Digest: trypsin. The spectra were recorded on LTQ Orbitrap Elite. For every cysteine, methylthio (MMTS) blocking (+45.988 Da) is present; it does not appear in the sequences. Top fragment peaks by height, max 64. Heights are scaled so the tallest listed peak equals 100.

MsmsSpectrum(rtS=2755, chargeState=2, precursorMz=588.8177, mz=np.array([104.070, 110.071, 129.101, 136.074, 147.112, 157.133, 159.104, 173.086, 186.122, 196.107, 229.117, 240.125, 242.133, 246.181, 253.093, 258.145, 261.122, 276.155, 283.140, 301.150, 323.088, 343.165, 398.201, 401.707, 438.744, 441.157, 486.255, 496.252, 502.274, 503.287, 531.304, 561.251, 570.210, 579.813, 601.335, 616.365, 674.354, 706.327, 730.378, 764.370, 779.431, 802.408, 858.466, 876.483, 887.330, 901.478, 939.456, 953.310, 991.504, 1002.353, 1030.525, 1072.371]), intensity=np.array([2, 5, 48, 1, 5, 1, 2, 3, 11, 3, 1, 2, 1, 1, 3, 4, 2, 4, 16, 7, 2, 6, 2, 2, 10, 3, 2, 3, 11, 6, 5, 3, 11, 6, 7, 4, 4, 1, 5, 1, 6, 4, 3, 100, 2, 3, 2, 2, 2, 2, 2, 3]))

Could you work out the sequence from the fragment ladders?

At charge 2+, a precursor m/z of 588.8177 gives a neutral mass of 1175.621 Da.

In the y series, reading runs from the C-terminus and begins at water plus a proton (19.018):
y1 147.112: +128.094 = K
y2 276.155: +129.043 = E
y4 503.287: +227.132 = a gap that could be A + R, or L/I + N, or Q + V
y5 616.365: +113.078 = L/I
y6 779.431: +163.066 = Y
y7 876.483: +97.052 = P
What is left from the last y ion to MH+: 300.15 = a stretch that the mass alone does not identify

The b ladder begins at 1.007 (a proton) and is read from the N-terminus:
b? 301.150: +300.143 = a stretch that the mass alone does not identify
b? 398.201: +97.051 = P
b? 674.354: +276.153 = a gap that could be L/I + Y
b? 802.408: +128.054 = Q
b? 901.478: +99.070 = V
b? 1030.525: +129.047 = E
MH+ less water exceeds the last b ion by 128.09, corresponding to K

Putting the steps together: [gap 300.143]PYLQVEK. This is not a full sequence. Each L may be isoleucine.

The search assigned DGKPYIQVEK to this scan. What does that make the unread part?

300.143 = DGK (calculated 300.143)
Total: 1175.619 Da calculated, 1175.621 Da from the precursor.

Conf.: 0.99
Fragment assignments: y1 (147.112) | y2 (276.155) | y4 (503.287) | y5 (616.365) | y6 (779.431) | y7 (876.483) | y7++ (438.744) | y9++ (531.304) | b3 (301.150) | b4 (398.201) | b6 (674.354) | b7 (802.408) | b7++ (401.707) | b8 (901.478) | b9 (1030.525) | y1-H2O (129.101) | y2-H2O (258.145) | y4-NH3 (486.255) | y7-H2O (858.466) | b3-H2O (283.140) | precursor-H2O++ (579.813) | internal-GK (186.122) | internal-VE (229.117) | internal-PY (261.122) | internal-PYIQV (601.335) | internal-PYIQVE (730.378) | immonium Y (136.074)